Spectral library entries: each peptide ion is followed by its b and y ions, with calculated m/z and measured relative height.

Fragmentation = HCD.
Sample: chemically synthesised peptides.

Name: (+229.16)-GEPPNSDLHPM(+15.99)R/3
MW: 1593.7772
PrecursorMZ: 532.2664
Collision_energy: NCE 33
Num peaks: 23
175.119 130 y1
278.637 210 y4^2+
287.192 30 b1
335.179 140 y5^2+
392.692 30 y6^2+
416.234 999 b2
419.207 729 y3
436.208 60 y7^2+
513.287 529 b3
541.756 20 y9^2+
556.266 200 y4
588.796 130 b9^2+
590.282 110 y10^2+
669.350 80 y5
710.840 20 b11^2+
724.383 120 b5
784.377 50 y6
811.415 20 b6
871.409 60 y7
926.442 519 b7
985.452 30 y8
1039.526 260 b8
1082.505 20 y9

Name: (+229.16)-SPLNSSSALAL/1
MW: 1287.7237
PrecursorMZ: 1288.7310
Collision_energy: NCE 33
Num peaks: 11
317.202 749 b1
414.255 30 b2
527.339 380 b3
641.382 549 b4
728.414 400 b5
815.446 390 b6
902.478 599 b7
972.536 100 y10
973.515 999 b8
1086.599 869 b9
1157.636 480 b10

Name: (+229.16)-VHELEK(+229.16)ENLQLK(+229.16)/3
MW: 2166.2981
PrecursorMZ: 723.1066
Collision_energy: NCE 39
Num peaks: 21
329.239 999 b1
376.276 902 y1
466.298 387 b2
489.360 451 y2
595.340 451 b3
597.866 193 b6^2+
617.418 451 y3
662.387 129 b7^2+
665.927 258 y7^2+
708.424 258 b4
719.409 387 b8^2+
730.502 161 y4
775.951 161 b9^2+
786.990 258 y9^2+
837.467 226 b5
839.980 290 b10^2+
844.545 226 y5
851.511 258 y10^2+
896.522 64 b11^2+
920.041 483 y11^2+
973.588 161 y6

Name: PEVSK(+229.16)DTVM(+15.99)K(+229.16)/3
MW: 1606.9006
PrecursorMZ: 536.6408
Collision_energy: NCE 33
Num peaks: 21
227.103 999 b2
262.159 50 y2^2+
311.693 60 y3^2+
326.171 290 b3
376.276 310 y1
385.734 280 b5^2+
413.203 40 b4
443.248 549 b6^2+
493.771 210 b7^2+
523.311 709 y2
543.306 110 b8^2+
598.360 200 y6^2+
616.823 40 b9^2+
622.380 330 y3
641.876 839 y7^2+
691.410 959 y8^2+
723.427 260 y4
755.931 390 y9^2+
770.461 40 b5
838.454 150 y5
885.488 40 b6

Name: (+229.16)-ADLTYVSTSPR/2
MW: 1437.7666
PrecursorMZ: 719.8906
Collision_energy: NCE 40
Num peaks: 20
175.119 220 y1
272.172 320 y2
301.207 230 b1
359.204 120 y3
416.234 999 b2
460.251 90 y4
529.318 220 b3
547.283 130 y5
630.366 579 b4
646.352 90 y6
793.429 649 b5
809.415 120 y7
892.498 240 b6
910.463 130 y8
979.530 170 b7
1023.547 400 y9
1080.578 30 b8
1138.574 130 y10
1167.609 20 b9
1264.662 40 b10

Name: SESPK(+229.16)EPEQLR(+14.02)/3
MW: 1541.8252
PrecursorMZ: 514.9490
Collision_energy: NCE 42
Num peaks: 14
189.135 460 y1
217.082 779 b2
302.219 80 y2
304.114 80 b3
328.690 150 y5^2+
430.277 280 y3
559.320 270 y4
571.840 180 y7^2+
620.367 569 y8^2+
656.373 999 y5
663.883 370 y9^2+
758.425 30 b5
785.415 90 y6
887.467 20 b6

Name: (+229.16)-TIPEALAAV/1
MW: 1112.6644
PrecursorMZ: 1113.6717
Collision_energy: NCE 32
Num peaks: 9
331.218 579 b1
444.302 999 b2
541.355 20 b3
670.397 390 b4
741.434 420 b5
783.461 10 y8
854.518 360 b6
925.556 320 b7
996.593 170 b8

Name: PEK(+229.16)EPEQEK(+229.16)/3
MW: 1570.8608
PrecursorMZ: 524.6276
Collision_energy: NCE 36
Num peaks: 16
227.103 579 b2
292.684 699 b3^2+
357.205 609 b4^2+
376.276 999 y1
405.732 180 b5^2+
430.240 430 y5^2+
470.253 180 b6^2+
505.318 629 y2
584.361 220 b3
633.377 779 y3
673.390 509 y7^2+
713.403 849 b4
737.911 240 y8^2+
762.419 350 y4
859.472 739 y5
939.498 100 b6

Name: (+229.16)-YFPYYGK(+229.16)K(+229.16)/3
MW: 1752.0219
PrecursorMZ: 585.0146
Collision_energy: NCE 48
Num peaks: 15
376.276 350 y1
393.234 999 b1
395.781 40 y3^2+
477.313 120 y4^2+
540.302 420 b2
558.845 50 y5^2+
607.371 150 y6^2+
637.355 30 b3
680.905 30 y7^2+
733.534 20 y2
790.555 70 y3
800.418 50 b4
953.618 30 y4
1116.682 20 y5
1213.734 20 y6

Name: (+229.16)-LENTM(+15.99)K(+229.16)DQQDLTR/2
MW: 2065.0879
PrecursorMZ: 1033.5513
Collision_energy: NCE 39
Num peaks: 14
175.119 470 y1
276.167 120 y2
343.254 310 b1
389.251 949 y3
472.297 410 b2
504.278 100 y4
586.340 170 b3
616.843 50 y8^2+
632.336 60 y5
687.387 180 b4
760.395 999 y6
839.430 20 b10^2+
875.422 100 y7
1232.680 40 y8

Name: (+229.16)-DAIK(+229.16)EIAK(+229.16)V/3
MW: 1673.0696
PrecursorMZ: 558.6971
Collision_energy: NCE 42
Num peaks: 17
118.086 45 y1
345.197 939 b1
416.234 818 b2
443.792 242 b4^2+
475.344 454 y2
508.313 999 b5^2+
529.318 560 b3
546.381 696 y3
564.855 379 b6^2+
573.387 333 y6^2+
600.374 439 b7^2+
629.929 242 y7^2+
659.465 530 y4
665.447 666 y8^2+
788.508 379 y5
1015.619 166 b5
1199.740 91 b7

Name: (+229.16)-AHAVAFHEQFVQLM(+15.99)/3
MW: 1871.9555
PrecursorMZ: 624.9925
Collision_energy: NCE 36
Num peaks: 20
166.053 799 y1
219.637 30 b2^2+
255.155 30 b3^2+
279.137 320 y2
301.207 80 b1
304.690 30 b4^2+
340.208 110 b5^2+
413.742 30 b6^2+
438.266 80 b2
482.272 250 b7^2+
509.303 130 b3
546.793 549 b8^2+
608.372 130 b4
610.822 999 b9^2+
679.409 180 b5
684.357 509 b10^2+
733.891 150 b11^2+
797.920 50 b12^2+
826.477 210 b6
963.536 40 b7

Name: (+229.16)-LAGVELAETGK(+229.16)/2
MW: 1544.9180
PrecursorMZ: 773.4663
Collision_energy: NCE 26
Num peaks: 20
343.254 999 b1
376.276 300 y1
414.291 639 b2
433.297 380 y2
471.313 260 b3
534.345 829 y3
570.381 509 b4
663.387 410 y4
699.424 799 b5
734.425 689 y5
812.508 519 b6
847.509 649 y6
883.545 450 b7
976.551 679 y7
1012.588 519 b8
1075.620 200 y8
1113.635 240 b9
1132.641 749 y9
1170.657 200 b10
1203.678 969 y10

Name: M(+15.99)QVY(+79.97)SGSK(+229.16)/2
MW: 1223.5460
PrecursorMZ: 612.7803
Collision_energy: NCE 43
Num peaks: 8
276.101 579 b2
375.170 310 b3
376.276 340 y1
463.308 270 y2
520.329 679 y3
607.361 999 y4
850.391 629 y5
949.459 250 y6